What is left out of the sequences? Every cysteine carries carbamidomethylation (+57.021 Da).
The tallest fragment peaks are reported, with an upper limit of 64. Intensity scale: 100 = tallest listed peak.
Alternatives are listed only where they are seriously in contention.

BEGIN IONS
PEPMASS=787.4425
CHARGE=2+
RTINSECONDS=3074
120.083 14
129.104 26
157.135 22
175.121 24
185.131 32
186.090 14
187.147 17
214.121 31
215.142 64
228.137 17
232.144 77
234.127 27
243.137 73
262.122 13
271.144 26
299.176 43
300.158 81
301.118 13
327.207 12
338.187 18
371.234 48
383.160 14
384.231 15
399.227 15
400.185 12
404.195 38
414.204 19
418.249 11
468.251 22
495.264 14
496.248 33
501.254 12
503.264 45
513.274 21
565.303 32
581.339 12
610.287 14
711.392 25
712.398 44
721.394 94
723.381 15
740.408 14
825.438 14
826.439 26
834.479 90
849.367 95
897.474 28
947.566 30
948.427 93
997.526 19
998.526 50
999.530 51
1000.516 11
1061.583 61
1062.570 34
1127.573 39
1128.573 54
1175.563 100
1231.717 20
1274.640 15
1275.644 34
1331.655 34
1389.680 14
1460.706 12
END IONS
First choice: VNEGLNIIGVTTSTR
How sure: almost certain
Lower-ranked matches: none found
Elemental formula: C66H116N20O24 | Calculated mass: 1572.8471 Da | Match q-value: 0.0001 | Protein: Ribose-5-phosphate isomerase A (rpiA, A0A5E9H5K3) | Position in protein: 40-54 | Precursor neutral mass: 1572.870 Da | Stretches of unproven order: V1-N2, G9-V10, T11-T14
Matched peaks: 175.121 -> y1, 214.121 -> b2, 300.158 -> int EGL, 301.118 -> int NEG, 371.234 -> int IGVT, 383.160 -> b4-NH3, 400.185 -> b4, 414.204 -> int NEGL, 495.264 -> b5-H2O, 496.248 -> b5-NH3, 513.274 -> b5, 565.303 -> y5, 610.287 -> b6-NH3, 721.394 -> y7, 723.381 -> b7-NH3, 740.408 -> b7, 834.479 -> y8, 947.566 -> y9, 1231.717 -> y12
Probably mixed in: IANFETANPLYYR (2+), giving 185.131 -> b2, 299.176 -> b3, 338.187 -> y2, 501.254 -> y3, 711.392 -> y5, 825.438 -> y6, 997.526 -> y8

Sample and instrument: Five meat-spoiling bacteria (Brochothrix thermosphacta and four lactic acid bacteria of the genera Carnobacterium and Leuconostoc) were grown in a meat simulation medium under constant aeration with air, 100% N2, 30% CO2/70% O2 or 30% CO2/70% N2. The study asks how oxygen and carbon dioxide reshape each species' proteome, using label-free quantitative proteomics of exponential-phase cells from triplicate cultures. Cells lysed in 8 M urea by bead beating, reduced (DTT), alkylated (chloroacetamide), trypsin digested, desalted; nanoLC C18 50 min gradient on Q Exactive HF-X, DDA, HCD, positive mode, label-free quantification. The sample: material: bacterial cells; medium: meat simulation medium; time: exponential growth phase. The peptides result from digestion with trypsin. How were the spectra acquired? On Q Exactive HF-X, using HCD.